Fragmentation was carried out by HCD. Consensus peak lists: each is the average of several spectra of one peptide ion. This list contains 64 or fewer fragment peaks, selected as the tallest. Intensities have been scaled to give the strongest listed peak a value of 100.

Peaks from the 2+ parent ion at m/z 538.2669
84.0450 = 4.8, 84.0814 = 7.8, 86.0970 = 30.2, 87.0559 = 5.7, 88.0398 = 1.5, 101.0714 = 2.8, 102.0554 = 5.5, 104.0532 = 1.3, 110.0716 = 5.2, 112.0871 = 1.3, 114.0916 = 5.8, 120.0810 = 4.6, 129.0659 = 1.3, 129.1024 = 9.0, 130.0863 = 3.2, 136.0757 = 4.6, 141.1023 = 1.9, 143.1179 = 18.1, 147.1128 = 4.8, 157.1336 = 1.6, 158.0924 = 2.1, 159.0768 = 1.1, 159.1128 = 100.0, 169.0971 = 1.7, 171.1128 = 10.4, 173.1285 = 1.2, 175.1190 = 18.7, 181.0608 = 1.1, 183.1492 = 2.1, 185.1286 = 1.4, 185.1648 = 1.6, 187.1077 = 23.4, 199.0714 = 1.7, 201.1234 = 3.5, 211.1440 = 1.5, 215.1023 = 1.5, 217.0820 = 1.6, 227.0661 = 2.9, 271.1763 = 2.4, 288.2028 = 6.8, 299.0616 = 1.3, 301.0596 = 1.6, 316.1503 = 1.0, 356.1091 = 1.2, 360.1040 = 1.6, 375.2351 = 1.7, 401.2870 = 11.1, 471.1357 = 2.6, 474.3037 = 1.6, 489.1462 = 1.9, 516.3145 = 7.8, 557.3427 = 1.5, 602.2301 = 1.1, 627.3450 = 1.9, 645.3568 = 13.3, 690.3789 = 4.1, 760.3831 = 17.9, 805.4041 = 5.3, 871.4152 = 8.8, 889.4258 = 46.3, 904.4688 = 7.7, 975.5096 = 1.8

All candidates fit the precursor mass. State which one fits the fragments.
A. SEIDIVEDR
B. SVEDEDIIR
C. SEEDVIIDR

Answer: B

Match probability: 0.99
Annotation: 175.12 = y1, 288.20 = y2, 401.29 = y3, 516.31 = y4, 645.36 = y5, 760.38 = y6, 889.43 = y7, 187.11 = b2, 316.15 = b3, 158.09 = y1-NH3, 271.18 = y2-NH3, 627.35 = y5-H2O, 871.42 = y7-H2O, 169.10 = b2-H2O, 159.11 = a2, 360.10 = DED internal, 489.15 = EDED internal, 84.05 = Imm-E-H2O, 86.10 = Imm-L/I, 88.04 = Imm-D, 102.06 = Imm-E, 112.09 = Imm-R-NH3